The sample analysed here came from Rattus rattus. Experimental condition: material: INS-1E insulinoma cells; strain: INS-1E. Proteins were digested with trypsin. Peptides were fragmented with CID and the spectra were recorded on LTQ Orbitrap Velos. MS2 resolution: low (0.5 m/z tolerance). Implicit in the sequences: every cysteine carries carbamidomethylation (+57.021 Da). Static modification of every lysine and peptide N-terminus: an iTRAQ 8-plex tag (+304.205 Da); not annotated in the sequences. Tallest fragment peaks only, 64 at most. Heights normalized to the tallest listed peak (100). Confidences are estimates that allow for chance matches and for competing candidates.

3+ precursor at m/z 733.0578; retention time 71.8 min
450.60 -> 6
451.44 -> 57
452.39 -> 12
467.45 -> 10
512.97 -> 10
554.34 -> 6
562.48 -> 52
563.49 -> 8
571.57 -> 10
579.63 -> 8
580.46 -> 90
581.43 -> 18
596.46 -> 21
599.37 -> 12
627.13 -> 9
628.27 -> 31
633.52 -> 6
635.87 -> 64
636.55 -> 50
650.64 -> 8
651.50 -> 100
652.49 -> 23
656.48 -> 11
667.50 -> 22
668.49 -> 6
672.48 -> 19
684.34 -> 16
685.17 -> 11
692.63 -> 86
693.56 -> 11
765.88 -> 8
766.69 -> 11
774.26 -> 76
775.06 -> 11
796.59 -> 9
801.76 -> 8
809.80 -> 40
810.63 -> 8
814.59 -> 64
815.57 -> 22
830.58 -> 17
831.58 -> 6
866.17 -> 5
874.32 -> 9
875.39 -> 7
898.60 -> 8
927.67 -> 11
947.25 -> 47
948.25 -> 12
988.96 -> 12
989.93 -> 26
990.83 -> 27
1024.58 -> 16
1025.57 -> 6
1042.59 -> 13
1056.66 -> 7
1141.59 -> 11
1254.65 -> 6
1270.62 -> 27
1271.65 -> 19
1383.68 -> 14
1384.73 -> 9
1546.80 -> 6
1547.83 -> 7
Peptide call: FGFP[+15.9949]EGSVELYAEK
Posterior probability: 65%
Could also be: other, probability 35%
Neutral mass: 2196.152 Da
Fragment assignments:
ion	m/z
y1+	451.44
y2+	580.46
y3+	651.50
y4+	814.59
y5+	927.67
y6+	1056.66
y9++	650.64
b3+	656.48
b5+	898.60
b7+	1042.59
b8+	1141.59
b8++	571.57
b9+	1270.62
b9++	635.87
b10+	1383.68
b10++	692.63
b11+	1546.80
b11++	774.26
b12++	809.80
b13++	874.32
y3-H2O+	633.52
y4-H2O+	796.59
b7-H2O+	1024.58
b7-H2O++	512.97
b9-H2O++	627.13
b8-H2O++ or y2-H2O+	562.48
y2+ isotope	581.43
y3+ isotope	652.49
y4+ isotope	815.57
b7-H2O+ isotope	1025.57
b9+ isotope	1271.65
b10+ isotope	1384.73
b11+ isotope	1547.83